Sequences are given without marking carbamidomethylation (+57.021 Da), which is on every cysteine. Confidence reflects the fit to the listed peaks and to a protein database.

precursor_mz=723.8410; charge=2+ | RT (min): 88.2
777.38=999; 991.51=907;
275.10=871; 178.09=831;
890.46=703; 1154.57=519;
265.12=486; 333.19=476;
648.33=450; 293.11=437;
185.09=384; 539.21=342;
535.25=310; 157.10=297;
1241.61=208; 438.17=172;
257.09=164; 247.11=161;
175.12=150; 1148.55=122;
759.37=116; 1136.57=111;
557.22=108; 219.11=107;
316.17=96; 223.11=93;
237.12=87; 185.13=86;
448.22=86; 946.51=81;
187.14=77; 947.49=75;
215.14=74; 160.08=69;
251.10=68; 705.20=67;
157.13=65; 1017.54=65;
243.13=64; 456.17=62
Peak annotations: {"175.12": "y1", "178.09": "a1", "187.14": "internal-TI-CO", "215.14": "internal-TI", "223.11": "internal-SY-CO", "243.13": "internal-IE", "251.10": "internal-SY", "265.12": "a2", "275.10": "b2-H2O", "293.11": "b2", "333.19": "y3", "438.17": "b3-H2O", "448.22": "y4", "456.17": "b3", "535.25": "y5", "539.21": "b4-H2O", "557.22": "b4", "648.33": "y6", "759.37": "y7-H2O", "777.38": "y7", "890.46": "y8", "991.51": "y9", "1136.57": "y10-H2O", "1154.57": "y10", "1241.61": "y11"}
First choice: (+42.01)-YSYTIELSDTGR
Confidence: 85%
Close rivals: n/a
Chemical formula: C63H95N15O24
Calculated monoisotopic mass: 1445.6674 Da
Precursor error: +0.0 ppm
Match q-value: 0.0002
Protein: Molting fluid carboxypeptidase A (MF-CPA, Q60F93)
Protein's organism: Bombyx mori
Order taken from the database: T10-G11

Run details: Material from Bombyx mori was analysed. Conditions of this sample: material: whole animal; time: pupa, day 3 post-pupation; stage: pupa. Proteins were proteolysed with trypsin. MS instrument: Orbitrap Exploris 480 | fragmentation: HCD.